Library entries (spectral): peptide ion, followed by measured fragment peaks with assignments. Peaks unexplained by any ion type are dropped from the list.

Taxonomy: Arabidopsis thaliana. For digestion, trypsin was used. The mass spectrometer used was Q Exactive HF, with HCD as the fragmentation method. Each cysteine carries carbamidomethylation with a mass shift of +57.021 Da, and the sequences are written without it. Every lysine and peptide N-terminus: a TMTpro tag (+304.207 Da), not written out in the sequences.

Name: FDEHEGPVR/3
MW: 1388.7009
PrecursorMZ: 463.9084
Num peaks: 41
102.055 91 immonium E
110.072 999 immonium H
112.087 46 immonium R-17
120.081 125 immonium F
155.082 66 int GP
158.092 56 y1-17
169.134 50 int PV-28
175.119 303 y1
197.129 27 int PV
239.114 35 int EH-28
249.099 118 int EH-18
254.151 22 int GPV
267.109 101 int EH
274.188 18 y2
305.214 73 tag ion
347.686 77 y6^2+
354.214 60 y3-17
371.240 57 y3
378.141 15 int EHE-18
382.135 14 int DEH
396.151 15 int EHE
403.204 29 y7-18^2+
411.235 75 y4-17
417.210 35 b4^2+
424.288 26 a1
428.261 483 y4
452.282 65 b1
481.731 19 b5^2+
510.242 24 b6^2+
539.294 75 y5-18
540.278 24 y5-17
557.304 330 y5
567.310 300 b2
668.357 109 a3
677.341 11 y6-17
694.363 73 y6
695.356 33 p^2+
696.352 266 b3
805.395 21 y7-18
823.406 43 y7
938.433 59 y8
ID confidence: high

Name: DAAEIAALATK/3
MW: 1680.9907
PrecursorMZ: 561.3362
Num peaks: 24
102.055 113 immonium E
157.133 54 int IA-28
173.092 16 int AT
185.128 58 int IA
256.165 21 int IAA
303.200 26 y3-18^2+
305.213 76 tag ion
420.239 46 b1
451.319 232 y1
491.278 75 b2
534.316 12 a3
534.359 16 y2-18
552.367 252 y2
605.393 66 y3-18
623.403 191 y3
663.362 39 a4
691.356 999 b4
718.476 17 y4-18
736.487 44 y4
776.446 14 a5
804.440 150 b5
807.529 20 y5
875.478 111 b6
946.513 94 b7
ID confidence: high